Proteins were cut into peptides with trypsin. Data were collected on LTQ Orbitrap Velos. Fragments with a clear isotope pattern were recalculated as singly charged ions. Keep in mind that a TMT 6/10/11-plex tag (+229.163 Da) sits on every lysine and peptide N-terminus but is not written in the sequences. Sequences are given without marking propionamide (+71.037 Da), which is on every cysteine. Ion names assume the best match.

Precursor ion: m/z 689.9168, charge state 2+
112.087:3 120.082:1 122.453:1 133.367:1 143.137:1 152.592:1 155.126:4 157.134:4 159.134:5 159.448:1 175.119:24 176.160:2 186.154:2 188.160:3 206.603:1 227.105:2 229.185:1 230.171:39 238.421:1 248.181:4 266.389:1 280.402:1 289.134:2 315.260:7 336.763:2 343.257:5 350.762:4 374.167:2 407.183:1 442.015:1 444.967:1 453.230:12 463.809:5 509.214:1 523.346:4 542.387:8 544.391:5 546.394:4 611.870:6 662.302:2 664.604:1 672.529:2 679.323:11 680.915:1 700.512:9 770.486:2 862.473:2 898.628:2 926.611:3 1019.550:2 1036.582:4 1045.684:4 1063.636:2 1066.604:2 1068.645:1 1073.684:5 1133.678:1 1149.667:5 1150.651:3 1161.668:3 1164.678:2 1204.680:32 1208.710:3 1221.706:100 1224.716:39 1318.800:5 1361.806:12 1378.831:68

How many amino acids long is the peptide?
7 residues long.

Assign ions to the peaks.
y(1) 175.119 | y(3) 453.230 | y(5) 679.323 | y(6) 1036.582 | b(1) 343.257 | b(2) 700.512 | b(4) 926.611 | b(4)²⁺ 463.809 | b(5) 1073.684 | y(2)-NH3 289.134 | y(5)-NH3 662.302 | y(6)-NH3 1019.550 | a(1) 315.260 | a(5) 1045.684 | p-H2O²⁺ 680.915 | p 1378.831 | imm. R-NH3 112.087 | imm. F 120.082 | tag ion 230.171

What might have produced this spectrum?
LKPEFMR
Certainty: probable, 95%

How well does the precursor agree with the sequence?
With a calculated m/z of 689.9177, the error comes to -1.3 ppm.

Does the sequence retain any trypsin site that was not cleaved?
No site was missed.

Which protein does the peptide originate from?
1-phosphatidylinositol 4,5-bisphosphate phosphodiesterase beta-1 (Plcb1, Q9Z1B3), residues 650 to 656; number of other genes with the same peptide: 2.

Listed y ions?
y1, y3, y5 and y6.